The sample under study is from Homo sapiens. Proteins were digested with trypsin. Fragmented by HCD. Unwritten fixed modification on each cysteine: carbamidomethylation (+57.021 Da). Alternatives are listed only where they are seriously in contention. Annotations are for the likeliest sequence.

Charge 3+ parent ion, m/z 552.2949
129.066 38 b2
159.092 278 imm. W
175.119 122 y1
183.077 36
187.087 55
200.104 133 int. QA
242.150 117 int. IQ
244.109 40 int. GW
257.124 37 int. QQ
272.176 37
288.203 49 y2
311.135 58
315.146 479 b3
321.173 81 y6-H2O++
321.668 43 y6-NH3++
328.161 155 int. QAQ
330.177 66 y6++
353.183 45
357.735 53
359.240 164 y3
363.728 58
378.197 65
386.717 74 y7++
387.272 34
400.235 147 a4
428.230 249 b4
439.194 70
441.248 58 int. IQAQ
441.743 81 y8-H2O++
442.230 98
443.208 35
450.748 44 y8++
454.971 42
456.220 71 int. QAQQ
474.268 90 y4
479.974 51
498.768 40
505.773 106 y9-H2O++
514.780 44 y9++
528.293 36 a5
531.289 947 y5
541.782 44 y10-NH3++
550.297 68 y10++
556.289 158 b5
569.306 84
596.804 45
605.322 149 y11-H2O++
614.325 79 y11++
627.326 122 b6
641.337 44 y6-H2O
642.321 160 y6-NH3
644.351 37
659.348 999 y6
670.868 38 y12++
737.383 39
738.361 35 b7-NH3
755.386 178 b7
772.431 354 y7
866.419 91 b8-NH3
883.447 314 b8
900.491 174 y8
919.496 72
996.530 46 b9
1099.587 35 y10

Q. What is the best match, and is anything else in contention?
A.
#1 AGWIQAQQLQGDALR: 99%

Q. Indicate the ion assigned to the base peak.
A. The identity of the m/z 659.348 peak is y6: the last 6 residues (QGDALR), charge 1+.

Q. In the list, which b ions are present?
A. b2, b3, b4, b5, b6, b7, b8 and b9.

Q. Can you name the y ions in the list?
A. y1, y2, y3, y4, y5, y6, y7, y8, y9, y10, y11 and y12.

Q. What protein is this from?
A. Signal transducer and activator of transcription 5A (STAT5A, P42229), residues 2 to 16.